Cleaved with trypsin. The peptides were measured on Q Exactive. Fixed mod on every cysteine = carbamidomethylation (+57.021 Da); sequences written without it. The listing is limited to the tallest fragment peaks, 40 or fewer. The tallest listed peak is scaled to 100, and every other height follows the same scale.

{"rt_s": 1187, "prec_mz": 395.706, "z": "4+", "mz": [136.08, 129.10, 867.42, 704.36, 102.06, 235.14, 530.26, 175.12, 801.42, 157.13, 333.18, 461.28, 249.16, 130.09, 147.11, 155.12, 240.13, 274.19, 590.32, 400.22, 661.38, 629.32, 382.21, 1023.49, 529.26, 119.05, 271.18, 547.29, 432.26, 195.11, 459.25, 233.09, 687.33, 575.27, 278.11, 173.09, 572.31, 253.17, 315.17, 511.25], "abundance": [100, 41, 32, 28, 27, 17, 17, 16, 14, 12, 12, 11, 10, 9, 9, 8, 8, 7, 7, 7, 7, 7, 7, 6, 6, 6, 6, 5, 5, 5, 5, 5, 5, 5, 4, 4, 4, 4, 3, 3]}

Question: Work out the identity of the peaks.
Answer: y1 +K = 147.11, y3 +GE = 333.18, y4 +K = 461.28, y5 +E = 590.32, y6 +N = 704.36, y7 +Y = 867.42, b3 +KAA = 271.18, b4 +E = 400.22, b5 +E = 529.26, y1-H2O = 129.10, y1-NH3 = 130.09, y3-H2O = 315.17, y5-H2O = 572.31, y6-NH3 = 687.33, b3-H2O = 253.17, b4-H2O = 382.21, b5-H2O = 511.25, int. YN = 278.11, Imm-E = 102.06, Imm-Y = 136.08

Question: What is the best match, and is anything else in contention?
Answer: KAAEEALYNEKGEK
Estimated probability: 0.99

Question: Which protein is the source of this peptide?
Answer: Treponemal membrane protein B (tmpB, P29720, Treponema phagedenis), residues 285 to 298 (shared; other genes: 1).